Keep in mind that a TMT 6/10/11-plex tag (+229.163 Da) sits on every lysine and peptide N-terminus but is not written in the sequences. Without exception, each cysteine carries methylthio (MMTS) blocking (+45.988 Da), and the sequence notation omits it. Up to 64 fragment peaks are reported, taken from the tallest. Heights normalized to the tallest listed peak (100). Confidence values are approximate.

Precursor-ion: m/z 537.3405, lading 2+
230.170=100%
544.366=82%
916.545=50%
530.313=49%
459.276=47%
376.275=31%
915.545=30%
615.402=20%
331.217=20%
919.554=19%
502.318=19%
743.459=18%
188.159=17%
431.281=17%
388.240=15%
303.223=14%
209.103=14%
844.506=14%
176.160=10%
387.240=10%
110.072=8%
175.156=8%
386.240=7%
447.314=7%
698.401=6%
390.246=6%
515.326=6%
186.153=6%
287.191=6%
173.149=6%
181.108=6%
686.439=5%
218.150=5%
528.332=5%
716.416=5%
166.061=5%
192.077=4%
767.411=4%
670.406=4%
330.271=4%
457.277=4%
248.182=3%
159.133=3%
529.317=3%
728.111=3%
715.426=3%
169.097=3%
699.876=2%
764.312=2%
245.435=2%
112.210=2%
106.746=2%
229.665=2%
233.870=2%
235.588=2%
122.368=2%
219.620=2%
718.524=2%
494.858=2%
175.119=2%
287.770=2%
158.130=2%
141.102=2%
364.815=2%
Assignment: TGAAPAK [85%]
Chemical formula: C42[13C]8H86N10[15N]2O13; Calculated mass: 1072.6646 Da; Mass error: +1.7 ppm; Share of listed intensity explained: 60%; Cleavages seen: 6 of 6; Residues whose order the peaks leave open: none
Fragment ions:
ion	m/z
y1	376.275
y2	447.314
y3	544.366
y4	615.402
y5	686.439
y6	743.459
b1	331.217
b2	388.240
b3	459.276
b4	530.313
b6	698.401
a1	303.223
a3	431.281
a4	502.318
a6	670.406
precursor-H2O++	528.332
internal AP-CO	141.102
internal AP	169.097
intact tag	230.170

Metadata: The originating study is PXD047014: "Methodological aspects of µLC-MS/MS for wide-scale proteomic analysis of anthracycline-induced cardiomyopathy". The specimen is from Oryctolagus cuniculus. The sample: strain: New Zealand White; material: left ventricular myocardium; tmt channels: daunorubicin-treated and saline control, 3 animals each. The digest was prepared with trypsin. Fragment spectra were generated by HCD and measured on Q Exactive.